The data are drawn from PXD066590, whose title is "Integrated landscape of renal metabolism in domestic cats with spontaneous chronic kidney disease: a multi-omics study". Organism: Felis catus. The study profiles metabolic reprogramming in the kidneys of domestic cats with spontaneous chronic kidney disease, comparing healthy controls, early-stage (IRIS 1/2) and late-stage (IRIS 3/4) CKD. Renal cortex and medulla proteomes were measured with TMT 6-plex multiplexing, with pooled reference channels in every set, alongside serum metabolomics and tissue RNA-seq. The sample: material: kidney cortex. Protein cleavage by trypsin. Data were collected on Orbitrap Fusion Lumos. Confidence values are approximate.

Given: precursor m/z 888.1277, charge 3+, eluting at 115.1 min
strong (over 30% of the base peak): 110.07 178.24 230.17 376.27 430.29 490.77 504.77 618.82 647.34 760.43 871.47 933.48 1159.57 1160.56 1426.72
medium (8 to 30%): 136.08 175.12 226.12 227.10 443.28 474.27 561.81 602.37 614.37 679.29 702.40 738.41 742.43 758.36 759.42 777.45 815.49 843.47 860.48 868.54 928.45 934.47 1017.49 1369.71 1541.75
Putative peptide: (+229.16)-VTPSQEHLN(+0.98)GPLPEPFTNGEIR
Conf.: almost certain, 99%
Calculated monoisotopic mass: 2661.3601 Da
Intensity explained: 58%
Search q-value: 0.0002
Source protein: Na(+)/H(+) exchange regulatory cofactor NHE-RF (SLC9A3R1, A0ABI8AF27)
Protein positions: 251-272
Order taken from the database: V1-T2, P3-S4, P11-L12, P13-E14, P15-N18, G19-I21
Peak identities:
- 175.12: y1 +R
- 474.27: y4 +GEI
- 933.48: y8
- 1159.57: y10 +PE
- 1369.71: y12 +PL
- 1426.72: y13 +G
- 1541.75: y14 +N(+0.98)
- 430.29: b2 +(+229.16)-VT
- 614.37: b4 +PS
- 742.43: b5 +Q
- 871.47: b6 +E
- 504.77: b7++ +H
- 618.82: b9++ +LN(+0.98)
- 647.34: b10++ +G
- 843.47: a6
- 227.10: int(PE)
- 110.07: imm(H)
- 230.17: tag ion